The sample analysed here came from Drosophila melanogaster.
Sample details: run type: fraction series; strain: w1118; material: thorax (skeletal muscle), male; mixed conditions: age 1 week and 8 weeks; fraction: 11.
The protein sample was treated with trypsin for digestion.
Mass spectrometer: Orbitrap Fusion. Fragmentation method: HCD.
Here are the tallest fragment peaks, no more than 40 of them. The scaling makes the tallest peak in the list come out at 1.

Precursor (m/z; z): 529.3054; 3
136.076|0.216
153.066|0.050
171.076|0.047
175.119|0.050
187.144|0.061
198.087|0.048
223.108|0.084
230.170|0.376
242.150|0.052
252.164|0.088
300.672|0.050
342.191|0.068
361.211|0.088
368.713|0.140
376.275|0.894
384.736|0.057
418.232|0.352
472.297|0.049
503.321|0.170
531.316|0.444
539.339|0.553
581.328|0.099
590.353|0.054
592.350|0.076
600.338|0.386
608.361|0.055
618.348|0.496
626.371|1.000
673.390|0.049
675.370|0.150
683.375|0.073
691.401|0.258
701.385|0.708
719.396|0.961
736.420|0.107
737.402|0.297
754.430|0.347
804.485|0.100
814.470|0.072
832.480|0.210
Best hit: [+229.1629]-MGISTLQSYK[+229.1629] - 99%
Theoretical neutral mass: 1584.8951 Da
Backbone bonds with an ion: 9 of 9
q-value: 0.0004
Source protein: Glutamate synthase [NADH] (Glts, M9NFH8)
Position in protein: 808-817
Precursor neutral mass: 1584.894 Da
Residues whose order the peaks leave open: none
Ion assignments:
136.076: Y immonium
230.170: whole tag
242.150: int. LQ
361.211: b1+
368.713: y4-H2O++
376.275: y1+
418.232: b2+
503.321: a3+
531.316: b3+
539.339: y2+
590.353: a4+
600.338: b4-H2O+
608.361: y3-H2O+
618.348: b4+
626.371: y3+
691.401: a5+
701.385: b5-H2O+
719.396: b5+
736.420: y4-H2O+
737.402: y4-NH3+
754.430: y4+
804.485: a6+
814.470: b6-H2O+
832.480: b6+